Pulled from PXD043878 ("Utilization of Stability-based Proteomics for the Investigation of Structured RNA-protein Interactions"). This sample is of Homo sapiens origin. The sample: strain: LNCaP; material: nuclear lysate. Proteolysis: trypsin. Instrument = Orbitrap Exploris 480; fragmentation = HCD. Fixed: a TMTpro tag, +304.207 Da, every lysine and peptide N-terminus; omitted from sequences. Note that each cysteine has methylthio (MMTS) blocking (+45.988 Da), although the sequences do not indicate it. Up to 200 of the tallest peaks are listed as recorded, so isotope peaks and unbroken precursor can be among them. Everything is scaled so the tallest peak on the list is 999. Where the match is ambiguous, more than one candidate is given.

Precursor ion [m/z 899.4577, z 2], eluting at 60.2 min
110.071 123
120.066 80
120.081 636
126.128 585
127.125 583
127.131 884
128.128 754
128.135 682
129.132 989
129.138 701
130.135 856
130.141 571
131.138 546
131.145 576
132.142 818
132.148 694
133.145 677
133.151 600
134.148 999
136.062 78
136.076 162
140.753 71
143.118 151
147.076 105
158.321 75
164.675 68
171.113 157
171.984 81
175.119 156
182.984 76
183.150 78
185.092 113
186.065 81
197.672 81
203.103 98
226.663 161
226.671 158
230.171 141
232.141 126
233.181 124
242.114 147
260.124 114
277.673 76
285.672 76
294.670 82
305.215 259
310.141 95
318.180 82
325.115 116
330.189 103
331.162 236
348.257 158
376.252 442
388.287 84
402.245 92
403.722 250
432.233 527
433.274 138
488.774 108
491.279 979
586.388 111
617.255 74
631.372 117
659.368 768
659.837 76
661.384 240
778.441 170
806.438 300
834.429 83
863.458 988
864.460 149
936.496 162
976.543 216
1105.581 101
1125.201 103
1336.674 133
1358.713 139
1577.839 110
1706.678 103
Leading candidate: ADPAFGLESSGIAGTT - 99%
Chemical formula: C72[13C]7H125N17[15N]2O28
Calculated monoisotopic mass: 1796.9117 Da
Mass error: -6.0 ppm
Share of listed intensity explained: 78%
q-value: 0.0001
Protein match: SWI/SNF complex subunit SMARCC2 (SMARCC2, Q8TAQ2)
Position in protein: 729-744
Protein's organism: Homo sapiens
Neutral mass: 1796.901 Da
Peptide ends: one end was not made by the enzyme
Ions assigned: {"120.066": "y1", "120.081": "imm. F", "126.128": "tag reporter", "127.125": "tag reporter", "127.131": "tag reporter", "128.128": "tag reporter", "128.135": "tag reporter", "129.132": "tag reporter", "129.138": "tag reporter", "130.135": "tag reporter", "130.141": "tag reporter", "131.138": "tag reporter", "131.145": "tag reporter", "132.142": "tag reporter", "132.148": "tag reporter", "133.145": "tag reporter", "133.151": "tag reporter", "134.148": "tag reporter", "143.118": "int. GL-28", "171.113": "int. GL", "203.103": "y2-18", "260.124": "y3-18", "305.215": "whole tag", "318.180": "int. FGL", "331.162": "y4-18", "348.257": "a1", "376.252": "b1", "491.279": "b2", "631.372": "a4", "659.368": "b4", "778.441": "a5", "806.438": "b5", "863.458": "b6", "864.460": "b6 iso1", "976.543": "b7", "1105.581": "b8", "1336.674": "b11"}